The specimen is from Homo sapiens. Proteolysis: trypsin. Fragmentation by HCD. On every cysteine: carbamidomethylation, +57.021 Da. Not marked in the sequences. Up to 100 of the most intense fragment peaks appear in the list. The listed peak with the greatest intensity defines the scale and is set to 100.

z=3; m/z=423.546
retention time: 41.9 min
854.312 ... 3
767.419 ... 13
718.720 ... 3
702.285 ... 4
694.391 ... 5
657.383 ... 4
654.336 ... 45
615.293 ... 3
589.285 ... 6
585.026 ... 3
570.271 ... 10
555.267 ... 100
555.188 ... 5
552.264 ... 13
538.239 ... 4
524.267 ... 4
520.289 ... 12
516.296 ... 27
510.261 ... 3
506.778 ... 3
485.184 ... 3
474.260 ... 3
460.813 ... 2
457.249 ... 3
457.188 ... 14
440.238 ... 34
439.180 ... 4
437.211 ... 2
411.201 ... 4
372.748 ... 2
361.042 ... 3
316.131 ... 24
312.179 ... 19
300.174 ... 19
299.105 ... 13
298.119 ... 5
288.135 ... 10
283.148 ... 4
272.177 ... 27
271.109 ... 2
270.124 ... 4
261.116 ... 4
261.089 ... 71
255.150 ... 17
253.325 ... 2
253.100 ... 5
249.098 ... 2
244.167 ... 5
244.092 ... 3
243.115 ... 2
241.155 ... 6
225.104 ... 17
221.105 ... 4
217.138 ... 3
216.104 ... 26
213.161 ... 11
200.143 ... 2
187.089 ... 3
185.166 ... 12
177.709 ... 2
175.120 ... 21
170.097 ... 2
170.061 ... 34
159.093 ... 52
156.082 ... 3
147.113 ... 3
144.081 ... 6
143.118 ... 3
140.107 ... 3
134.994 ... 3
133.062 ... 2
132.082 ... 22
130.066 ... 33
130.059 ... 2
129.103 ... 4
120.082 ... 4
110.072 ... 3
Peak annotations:
  175.120 y1 +R
  312.179 y2 +H
  440.238 y3 +Q
  555.267 y4 +N[Deamidated]
  654.336 y5 +V
  767.419 y6 +L
  316.131 b2 +WE
  615.293 b4 +WL
  538.239 y4-NH3
  298.119 b2-H2O
  288.135 a2
  110.072 imm(H)
  159.093 imm(W)
Call: WEWLVN[Deamidated]QHR
Match confidence: 0.98
Modified residues: deamidation on N6; Formula: C59H81N17O15; Calculated mass: 1267.6098 Da; Share of listed intensity explained: 38%; Backbone bonds with an ion: 7 of 8; From protein: Splicing factor 3B subunit 5 (SF3B5, Q9BWJ5); Residues: 29-37; Protein's organism: Homo sapiens; Measured neutral mass: 1267.616 Da; Order not shown by the fragments: W1-E2